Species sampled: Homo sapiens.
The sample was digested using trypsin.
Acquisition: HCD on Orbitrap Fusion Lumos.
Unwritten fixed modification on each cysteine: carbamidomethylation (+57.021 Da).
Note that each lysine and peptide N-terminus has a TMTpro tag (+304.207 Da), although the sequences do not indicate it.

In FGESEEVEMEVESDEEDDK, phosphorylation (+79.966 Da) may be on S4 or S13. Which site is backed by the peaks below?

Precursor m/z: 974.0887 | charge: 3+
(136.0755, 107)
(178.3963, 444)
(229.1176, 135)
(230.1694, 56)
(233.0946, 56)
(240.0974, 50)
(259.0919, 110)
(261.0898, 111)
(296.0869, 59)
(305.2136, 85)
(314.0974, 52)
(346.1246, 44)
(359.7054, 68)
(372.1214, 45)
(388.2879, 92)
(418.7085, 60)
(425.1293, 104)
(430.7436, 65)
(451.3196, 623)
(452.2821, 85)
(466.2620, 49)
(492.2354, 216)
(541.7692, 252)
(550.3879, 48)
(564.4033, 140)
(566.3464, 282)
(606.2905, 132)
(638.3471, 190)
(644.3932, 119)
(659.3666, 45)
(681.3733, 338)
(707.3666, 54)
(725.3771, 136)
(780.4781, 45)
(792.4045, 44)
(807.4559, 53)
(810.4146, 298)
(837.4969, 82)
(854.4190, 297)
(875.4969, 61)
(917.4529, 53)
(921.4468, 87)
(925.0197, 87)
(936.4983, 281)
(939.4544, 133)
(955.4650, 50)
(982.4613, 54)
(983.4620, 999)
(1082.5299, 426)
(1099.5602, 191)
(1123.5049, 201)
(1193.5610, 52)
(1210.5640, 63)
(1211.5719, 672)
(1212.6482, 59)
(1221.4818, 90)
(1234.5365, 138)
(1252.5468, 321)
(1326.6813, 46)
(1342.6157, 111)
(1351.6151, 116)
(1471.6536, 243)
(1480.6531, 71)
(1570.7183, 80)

The modified site is S13, giving FGESEEVEMEVES(ph)DEEDDK. b6+ at 983.4620, b7+ at 1082.5299 and b8+ at 1211.5719 will fit S13 but will not fit S4.

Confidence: almost certain
Ions assigned:
* 451.32 = y1+
* 566.35 = y2+
* 681.37 = y3+
* 810.41 = y4+
* 939.45 = y5+
* 1221.48 = y7+
* 452.28 = b1+
* 638.35 = b3+
* 725.38 = b4+
* 854.42 = b5+
* 983.46 = b6+
* 1082.53 = b7+
* 1211.57 = b8+
* 1342.62 = b9+
* 1471.65 = b10+
* 1570.72 = b11+
* 792.40 = y4-H2O+
* 921.45 = y5-H2O+
* 1123.50 = y7-H3PO4+
* 1252.55 = y8-H3PO4+
* 1351.62 = y9-H3PO4+
* 1480.65 = y10-H3PO4+
* 707.37 = b4-H2O+
* 1193.56 = b8-H2O+
* 955.47 = a6+
* 229.12 = internal EV
* 233.09 = internal EM-CO
* 259.09 = internal EE
* 261.09 = internal EM
* 346.12 = internal ESE
* 305.21 = whole tag